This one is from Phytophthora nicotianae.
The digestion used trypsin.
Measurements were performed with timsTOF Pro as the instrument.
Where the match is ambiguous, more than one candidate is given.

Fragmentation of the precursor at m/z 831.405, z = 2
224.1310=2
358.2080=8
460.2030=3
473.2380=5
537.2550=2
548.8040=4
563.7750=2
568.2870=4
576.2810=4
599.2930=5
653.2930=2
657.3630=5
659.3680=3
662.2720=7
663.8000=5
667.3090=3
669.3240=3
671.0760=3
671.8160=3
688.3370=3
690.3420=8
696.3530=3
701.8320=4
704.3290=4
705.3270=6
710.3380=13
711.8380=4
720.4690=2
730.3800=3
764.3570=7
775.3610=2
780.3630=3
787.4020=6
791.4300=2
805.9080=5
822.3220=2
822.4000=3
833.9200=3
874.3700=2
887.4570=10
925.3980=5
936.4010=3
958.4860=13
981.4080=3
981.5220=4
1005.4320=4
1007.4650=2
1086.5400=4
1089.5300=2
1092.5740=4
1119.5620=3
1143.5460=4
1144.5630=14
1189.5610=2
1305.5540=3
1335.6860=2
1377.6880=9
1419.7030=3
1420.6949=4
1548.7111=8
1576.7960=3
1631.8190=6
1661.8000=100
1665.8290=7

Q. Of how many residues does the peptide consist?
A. 15 residues.

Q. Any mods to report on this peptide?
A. Nope.

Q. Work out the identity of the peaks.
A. 358.2080 y3, 473.2380 y4, 563.7750 y11-NH3++, 657.3630 y6, 701.8320 y13-NH3++, 704.3290 b6, 710.3380 y13++, 775.3610 b7, 822.4000 prec-H2O++, 887.4570 y8, 958.4860 y9, 1086.5400 y10, 1143.5460 y11, 1189.5610 b11, 1419.7030 y13, 1420.6949 y13 M+1, 1548.7111 y14, 1661.8000 prec

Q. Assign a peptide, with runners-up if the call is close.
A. IEFEGQATEIADPNK (confidence 0.99)

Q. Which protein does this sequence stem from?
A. Uncharacterized protein (AM588_10006240, A0A0W8DI62), residues 241 to 255; number of other genes with the same peptide: 1.

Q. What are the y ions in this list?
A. y3, y4, y6, y8, y9, y10, y11, y13 and y14.

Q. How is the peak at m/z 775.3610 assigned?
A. m/z 775.3610 is b7: the first 7 residues (IEFEGQA), charge 1+.